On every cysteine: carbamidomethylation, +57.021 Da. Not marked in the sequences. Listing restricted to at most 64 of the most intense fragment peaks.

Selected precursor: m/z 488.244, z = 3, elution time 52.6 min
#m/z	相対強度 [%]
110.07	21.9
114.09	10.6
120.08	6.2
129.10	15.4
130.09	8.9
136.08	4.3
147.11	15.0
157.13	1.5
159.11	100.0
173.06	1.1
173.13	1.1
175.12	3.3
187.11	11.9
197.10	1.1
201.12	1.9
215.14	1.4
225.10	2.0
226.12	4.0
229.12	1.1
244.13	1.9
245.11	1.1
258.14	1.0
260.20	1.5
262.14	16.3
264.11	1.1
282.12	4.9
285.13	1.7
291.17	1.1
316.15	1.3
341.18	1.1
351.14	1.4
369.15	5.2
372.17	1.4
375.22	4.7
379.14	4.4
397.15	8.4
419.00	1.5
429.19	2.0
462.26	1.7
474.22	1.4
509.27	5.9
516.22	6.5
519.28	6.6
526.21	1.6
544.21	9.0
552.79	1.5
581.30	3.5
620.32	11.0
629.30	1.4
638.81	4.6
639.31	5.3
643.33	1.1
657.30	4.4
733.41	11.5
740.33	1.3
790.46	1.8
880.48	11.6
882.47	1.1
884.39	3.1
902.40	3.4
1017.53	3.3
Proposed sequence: SVDGSHFITGSLDK, probability 99%
Modifications: none | Molecular formula: C63H99N17O23 | Theoretical neutral mass: 1461.7100 Da | Explained intensity: 80% | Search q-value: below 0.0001 | Protein: Eukaryotic translation initiation factor 3 subunit I (LOC101262979, A0A3Q7JK86) | Position in protein: 200-213 | Protein's organism: Solanum lycopersicum | Observed mass: 1461.710 Da | Residues the ladder does not order: S1-V2
Ions assigned:
147.11	y1
262.14	y2
375.22	y3
462.26	y4
519.28	y5
620.32	y6
733.41	y7
880.48	y8
1017.53	y9
509.27	y9²⁺
552.79	y10²⁺
581.30	y11²⁺
638.81	y12²⁺
187.11	b2
129.10	y1-H2O
130.09	y1-NH3
244.13	y2-H2O
245.11	y2-NH3
159.11	a2
173.06	internal DG
173.13	internal SL-CO
197.10	internal SH-CO
201.12	internal SL
215.14	internal IT
225.10	internal SH
229.12	internal LD
258.14	internal GSL
264.11	internal GSH-H2O
282.12	internal GSH
285.13	internal HF
316.15	internal SLD
372.17	internal SHF
397.15	internal DGSH
429.19	internal GSHF
110.07	Imm-H
120.08	Imm-F
639.31	y12²⁺ 13C

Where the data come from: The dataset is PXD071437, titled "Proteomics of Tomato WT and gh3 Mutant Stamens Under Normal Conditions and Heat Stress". In terms of species, the sample is from Solanum lycopersicum. Sample conditions: strain: Micro-Tom; material: stamens from 10 mm floral buds. Digestion protease: trypsin. The mass spectrometer was Q Exactive.